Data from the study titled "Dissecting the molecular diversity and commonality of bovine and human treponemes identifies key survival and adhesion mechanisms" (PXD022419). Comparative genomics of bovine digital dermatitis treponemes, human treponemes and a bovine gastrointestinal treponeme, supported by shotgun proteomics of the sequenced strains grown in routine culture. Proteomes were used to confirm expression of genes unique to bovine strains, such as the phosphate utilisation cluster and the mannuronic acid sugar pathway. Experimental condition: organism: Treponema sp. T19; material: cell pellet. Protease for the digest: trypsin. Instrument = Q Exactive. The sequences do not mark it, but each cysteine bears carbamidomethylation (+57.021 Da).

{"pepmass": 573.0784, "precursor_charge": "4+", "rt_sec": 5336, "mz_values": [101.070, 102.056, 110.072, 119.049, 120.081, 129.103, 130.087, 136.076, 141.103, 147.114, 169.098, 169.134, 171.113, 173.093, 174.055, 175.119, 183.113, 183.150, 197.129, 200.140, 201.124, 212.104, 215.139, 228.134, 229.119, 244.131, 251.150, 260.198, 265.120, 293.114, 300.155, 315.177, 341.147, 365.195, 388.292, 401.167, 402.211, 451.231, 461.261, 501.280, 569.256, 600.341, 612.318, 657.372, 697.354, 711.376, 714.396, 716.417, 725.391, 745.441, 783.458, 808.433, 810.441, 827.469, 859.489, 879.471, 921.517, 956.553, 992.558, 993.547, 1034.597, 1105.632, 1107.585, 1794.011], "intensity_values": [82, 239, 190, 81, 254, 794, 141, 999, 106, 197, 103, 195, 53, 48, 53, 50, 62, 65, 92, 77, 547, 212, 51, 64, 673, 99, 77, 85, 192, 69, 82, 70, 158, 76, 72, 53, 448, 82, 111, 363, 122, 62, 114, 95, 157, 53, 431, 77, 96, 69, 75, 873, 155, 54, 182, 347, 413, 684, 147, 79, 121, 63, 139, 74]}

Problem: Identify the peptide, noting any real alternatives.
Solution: VEAPVTARPADLIPNELDKIK (99%)

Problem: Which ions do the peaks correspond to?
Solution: 147.11 (y1), 260.20 (y2), 388.29 (y3), 745.44 (y6), 859.49 (y7), 956.55 (y8), 1794.01 (y16), 229.12 (b2), 300.16 (b3), 921.52 (b9), 461.26 (b9²⁺), 992.56 (b10), 1107.59 (b11), 129.10 (y1-H2O), 130.09 (y1-NH3), 201.12 (a2), 341.15 (internal PNE), 569.26 (internal PNELD), 697.35 (internal PNELDK), 102.06 (imm E)

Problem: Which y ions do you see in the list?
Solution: y1, y2, y3, y6, y7, y8 and y16.

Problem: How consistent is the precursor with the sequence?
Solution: Theoretical m/z = 573.0758, thus error = +4.6 ppm.

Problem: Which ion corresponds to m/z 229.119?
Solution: Ion b2 is the peak at m/z 229.119: the first 2 residues (VE), charge 1+.